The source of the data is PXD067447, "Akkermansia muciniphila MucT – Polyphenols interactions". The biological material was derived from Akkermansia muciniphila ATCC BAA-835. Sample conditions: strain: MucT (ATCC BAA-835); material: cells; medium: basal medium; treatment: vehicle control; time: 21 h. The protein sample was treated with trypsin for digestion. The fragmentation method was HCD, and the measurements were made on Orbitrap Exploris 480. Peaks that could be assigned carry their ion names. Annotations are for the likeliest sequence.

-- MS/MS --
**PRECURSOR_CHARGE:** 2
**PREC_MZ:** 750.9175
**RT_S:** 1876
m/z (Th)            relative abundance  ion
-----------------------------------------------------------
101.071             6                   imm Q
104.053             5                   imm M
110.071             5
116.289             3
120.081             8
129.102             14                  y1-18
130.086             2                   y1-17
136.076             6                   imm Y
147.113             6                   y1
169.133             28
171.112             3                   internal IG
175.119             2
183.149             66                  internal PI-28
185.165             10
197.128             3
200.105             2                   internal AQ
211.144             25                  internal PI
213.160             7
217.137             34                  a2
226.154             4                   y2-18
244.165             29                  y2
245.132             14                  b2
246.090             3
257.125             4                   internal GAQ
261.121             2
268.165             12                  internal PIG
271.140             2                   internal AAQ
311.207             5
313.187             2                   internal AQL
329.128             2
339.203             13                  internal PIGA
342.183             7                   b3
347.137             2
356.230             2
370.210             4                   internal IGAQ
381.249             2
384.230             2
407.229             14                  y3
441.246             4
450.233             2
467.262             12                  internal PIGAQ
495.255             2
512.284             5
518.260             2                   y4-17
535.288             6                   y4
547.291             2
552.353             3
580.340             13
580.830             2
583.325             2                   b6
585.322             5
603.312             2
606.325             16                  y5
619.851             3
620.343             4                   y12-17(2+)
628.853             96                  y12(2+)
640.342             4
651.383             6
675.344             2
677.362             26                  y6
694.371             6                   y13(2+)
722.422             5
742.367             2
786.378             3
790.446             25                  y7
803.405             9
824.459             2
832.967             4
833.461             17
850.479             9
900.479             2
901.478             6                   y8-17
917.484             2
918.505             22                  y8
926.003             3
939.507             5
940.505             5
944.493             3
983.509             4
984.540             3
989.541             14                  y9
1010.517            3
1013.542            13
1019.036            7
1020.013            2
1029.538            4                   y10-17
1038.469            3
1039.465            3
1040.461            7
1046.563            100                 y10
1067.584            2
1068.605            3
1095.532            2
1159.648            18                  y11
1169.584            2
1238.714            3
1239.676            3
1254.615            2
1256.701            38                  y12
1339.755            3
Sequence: LMPIGAQLAAQYPK
Match confidence: 0.99
Alternatives: none in contention
Monoisotopic mass: 1499.8170 Da
Mass error: +2.3 ppm
Backbone bonds with an ion: 13 of 13
Protein match: PpiC-type peptidyl-prolyl cis-trans isomerase (Amuc_0289, B2UMS5)
Location: 103-116
Protein's organism: Akkermansia muciniphila
Observed mass: 1499.820 Da